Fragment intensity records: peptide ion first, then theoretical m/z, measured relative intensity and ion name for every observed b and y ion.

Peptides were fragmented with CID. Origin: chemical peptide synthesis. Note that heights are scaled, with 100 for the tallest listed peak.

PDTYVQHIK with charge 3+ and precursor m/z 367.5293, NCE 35
502.264		100.0 y8++
477.198		75.0 b4
525.314		56.0 y4
397.256		51.0 y3
444.751		44.0 y7++
421.196		30.0 b7++
624.383		25.0 y5
260.197		22.0 y2
394.227		22.0 y6++
147.113		19.0 y1
213.087		18.0 b2
314.135		17.0 b3
576.266		16.0 b5
130.602		11.0 y2++
312.695		10.0 y5++
199.132		9.0 y3++
263.161		8.0 y4++
787.446		7.0 y6
704.325		6.0 b6
841.384		6.0 b7

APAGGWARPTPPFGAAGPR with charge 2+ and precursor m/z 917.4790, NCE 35
1067.563		100.0 y11
869.463		36.0 y9
767.395		31.0 b8
797.916		14.0 y16++
965.495		13.0 b10
1505.765		11.0 b16
1562.786		11.0 b17
540.257		9.0 b6
833.434		9.0 y17++
611.294		7.0 b7
1306.669		7.0 b13
1434.728		7.0 b15
528.289		5.0 y6
769.405		5.0 y15++
772.410		5.0 y8
1363.691		5.0 b14
740.894		4.0 y14++
864.448		4.0 b9
970.510		4.0 y10
1659.839		4.0 b18
400.230		3.0 y4
612.336		3.0 y12++
647.854		3.0 y13++
682.349		3.0 b14++
753.386		3.0 b16++
781.897		3.0 b17++
881.960		3.0 y18++
329.193		2.0 y3
354.177		2.0 b5
435.235		2.0 y9++
471.267		2.0 y5
534.285		2.0 y11++
653.838		2.0 b13++
675.357		2.0 y7
717.867		2.0 b15++
830.423		2.0 b18++
1062.548		1.0 b11

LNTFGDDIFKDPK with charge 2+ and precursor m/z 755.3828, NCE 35
1266.600		100.0 b11
244.166		28.0 y2
747.440		22.0 y6
1034.515		13.0 y9
862.467		8.0 y7
641.819		6.0 y11++
634.356		4.0 y5
648.299		4.0 b6
698.841		4.0 y12++
359.193		3.0 y3
1181.584		3.0 y10
329.182		2.0 b3
591.295		2.0 y10++
977.494		2.0 y8
1151.573		2.0 b10
1282.631		2.0 y11
487.287		1.0 y4
633.804		1.0 b11++
876.410		1.0 b8

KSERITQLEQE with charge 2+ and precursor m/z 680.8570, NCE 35
607.330		100.0 b10++
1085.595		86.0 b9
956.552		57.0 b8
543.301		47.0 b9++
1232.612		39.0 y10
843.468		36.0 b7
616.810		21.0 y10++
614.362		15.0 b5
276.119		13.0 y2
715.410		13.0 b6
1016.537		13.0 y8
478.780		12.0 b8++
501.278		9.0 b4
518.246		9.0 y4
646.304		9.0 y5
405.162		7.0 y3
747.352		5.0 y6
1145.580		5.0 y9
860.436		3.0 y7
1213.654		3.0 b10
307.685		2.0 b5++
345.177		2.0 b3
358.208		2.0 b6++
422.238		2.0 b7++
508.772		1.0 y8++
573.293		1.0 y9++

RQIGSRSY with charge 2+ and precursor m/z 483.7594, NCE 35
393.222		100.0 b7++
349.706		90.0 b6++
810.410		53.0 y7
682.352		42.0 y6
269.113		24.0 y2
398.251		23.0 b3
182.081		21.0 y1
542.305		20.0 b5
569.268		18.0 y5
285.167		15.0 b2
455.272		12.0 b4
405.709		11.0 y7++
341.680		6.0 y6++
425.214		6.0 y3
512.246		5.0 y4
698.406		2.0 b6
256.627		1.0 y4++